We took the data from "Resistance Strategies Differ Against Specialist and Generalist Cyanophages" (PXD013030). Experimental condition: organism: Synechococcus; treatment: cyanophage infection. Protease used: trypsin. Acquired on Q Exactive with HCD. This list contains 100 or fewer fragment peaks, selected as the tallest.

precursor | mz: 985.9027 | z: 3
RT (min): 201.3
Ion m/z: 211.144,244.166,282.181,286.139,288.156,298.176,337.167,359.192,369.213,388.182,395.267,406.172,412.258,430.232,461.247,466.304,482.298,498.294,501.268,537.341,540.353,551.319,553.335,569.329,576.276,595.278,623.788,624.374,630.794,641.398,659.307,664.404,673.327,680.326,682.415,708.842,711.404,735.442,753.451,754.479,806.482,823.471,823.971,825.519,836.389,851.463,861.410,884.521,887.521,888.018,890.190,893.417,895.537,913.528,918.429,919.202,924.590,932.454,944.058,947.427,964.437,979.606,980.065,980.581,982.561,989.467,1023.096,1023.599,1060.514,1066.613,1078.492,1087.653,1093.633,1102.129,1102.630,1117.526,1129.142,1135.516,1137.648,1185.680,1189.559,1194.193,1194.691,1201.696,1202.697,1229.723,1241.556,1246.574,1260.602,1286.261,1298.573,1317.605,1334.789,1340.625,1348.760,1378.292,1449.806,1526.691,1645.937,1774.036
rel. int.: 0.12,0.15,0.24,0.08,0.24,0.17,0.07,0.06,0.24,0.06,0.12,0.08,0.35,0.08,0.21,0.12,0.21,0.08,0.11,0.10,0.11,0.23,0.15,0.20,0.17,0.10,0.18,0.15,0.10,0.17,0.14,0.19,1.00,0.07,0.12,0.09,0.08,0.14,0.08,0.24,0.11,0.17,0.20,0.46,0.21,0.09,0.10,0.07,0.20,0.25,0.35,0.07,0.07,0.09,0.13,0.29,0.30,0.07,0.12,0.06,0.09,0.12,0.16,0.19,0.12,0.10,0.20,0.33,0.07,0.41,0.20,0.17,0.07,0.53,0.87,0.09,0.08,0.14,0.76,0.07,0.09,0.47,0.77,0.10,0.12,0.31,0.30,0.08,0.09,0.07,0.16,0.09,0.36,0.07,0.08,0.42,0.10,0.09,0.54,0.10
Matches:
  TVSPLALAASSAIKPVTFNYVALTKPAPK (confident)
Mass error: +0.6 ppm
Measured neutral mass: 2954.686 Da
Order not shown by the fragments: T1-V2, S11-A12, P15-V16, P26-A27, P28-K29
Identified fragments: 211.144 -> internal PL, 244.166 -> y2, 282.181 -> internal PLA, 288.156 -> b3, 298.176 -> y3-NH3, 359.192 -> internal SSAI, 369.213 -> internal SPLA, 395.267 -> internal PLAL, 412.258 -> y4, 466.304 -> internal PLALA, 498.294 -> b5, 537.341 -> internal PLALAA, 540.353 -> y5, 551.319 -> b6-H2O, 569.329 -> b6, 624.374 -> y6-NH3, 641.398 -> y6, 664.404 -> b7-H2O, 682.415 -> b7, 735.442 -> b8-H2O, 753.451 -> b8, 754.479 -> y7, 806.482 -> b9-H2O, 823.471 -> y15++, 823.971 -> y15++ iso1, 825.519 -> y8, 887.521 -> y16++, 888.018 -> y16++ iso1, 890.190 -> y26+++, 919.202 -> y27+++, 924.590 -> y9, 944.058 -> y17++, 1023.096 -> y19++, 1023.599 -> y19++ iso1, 1066.613 -> y20++, 1087.653 -> y10, 1102.129 -> y21++, 1102.630 -> y21++ iso1, 1129.142 -> y22-NH3++, 1137.648 -> y22++, 1185.680 -> y23-NH3++, 1194.193 -> y23++, 1194.691 -> y23++ iso1, 1201.696 -> y11, 1202.697 -> y11 iso1, 1229.723 -> y24++, 1286.261 -> y25++, 1334.789 -> y26++, 1348.760 -> y12, 1378.292 -> y27++, 1449.806 -> y13, 1645.937 -> y15, 1774.036 -> y16